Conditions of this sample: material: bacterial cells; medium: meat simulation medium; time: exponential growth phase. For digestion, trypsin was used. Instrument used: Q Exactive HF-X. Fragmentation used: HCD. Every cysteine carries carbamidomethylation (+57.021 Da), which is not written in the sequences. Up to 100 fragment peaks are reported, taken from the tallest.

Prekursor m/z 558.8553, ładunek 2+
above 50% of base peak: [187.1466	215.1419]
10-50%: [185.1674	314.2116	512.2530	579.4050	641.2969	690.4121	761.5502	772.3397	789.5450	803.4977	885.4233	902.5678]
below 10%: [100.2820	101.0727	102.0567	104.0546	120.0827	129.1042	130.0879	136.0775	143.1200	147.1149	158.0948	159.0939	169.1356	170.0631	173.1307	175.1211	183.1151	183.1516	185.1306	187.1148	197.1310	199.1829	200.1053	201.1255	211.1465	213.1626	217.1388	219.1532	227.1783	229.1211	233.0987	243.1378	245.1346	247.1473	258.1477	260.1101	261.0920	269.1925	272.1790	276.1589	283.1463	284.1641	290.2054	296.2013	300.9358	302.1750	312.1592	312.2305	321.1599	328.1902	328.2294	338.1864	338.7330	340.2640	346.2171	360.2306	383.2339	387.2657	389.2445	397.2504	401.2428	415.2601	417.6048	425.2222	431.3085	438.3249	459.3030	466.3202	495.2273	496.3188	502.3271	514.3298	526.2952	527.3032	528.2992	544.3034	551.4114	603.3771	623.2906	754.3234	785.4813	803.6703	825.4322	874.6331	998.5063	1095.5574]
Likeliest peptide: TLVISTILEK
Chance of being right: 99%
PTMs: none
Calculated monoisotopic mass: 1115.6802 Da
Precursor error: +14.2 ppm
Source protein: Transcription-repair-coupling factor (mfd, A0AAW9JMN0)
Position in protein: 38-47
Taxon: Carnobacterium maltaromaticum
Fragment annotation:
  147.1149 y1
  276.1589 y2
  389.2445 y3
  502.3271 y4
  603.3771 y5
  690.4121 y6
  803.4977 y7
  902.5678 y8
  215.1419 b2
  314.2116 b3
  514.3298 b5
  129.1042 y1-H2O
  130.0879 y1-NH3
  258.1477 y2-H2O
  785.4813 y7-H2O
  197.1310 b2-H2O
  296.2013 b3-H2O
  496.3188 b5-H2O
  187.1466 a2
  173.1307 int(IS-CO)
  183.1151 int(IS-H2O)
  185.1674 int(LV-CO)
  199.1829 int(IL-CO)
  201.1255 int(IS)
  213.1626 int(LV)
  227.1783 int(IL)
  243.1378 int(LE)
  284.1641 int(IST-H2O)
  302.1750 int(IST)
  328.2294 int(TIL)
  401.2428 int(VIST)
  415.2601 int(ISTI)
  102.0567 immonium E
Looks chimeric with: RPVILPIIMESSYR, 3+, precursor 558.66. Ions: y1 175.1211, y2 338.1864, y3 425.2222, b4 466.3202, y4 512.2530, b5 579.4050, y5 641.2969, y6 772.3397, b7 789.5450, y7 885.4233, y8 998.5063, y9 1095.5574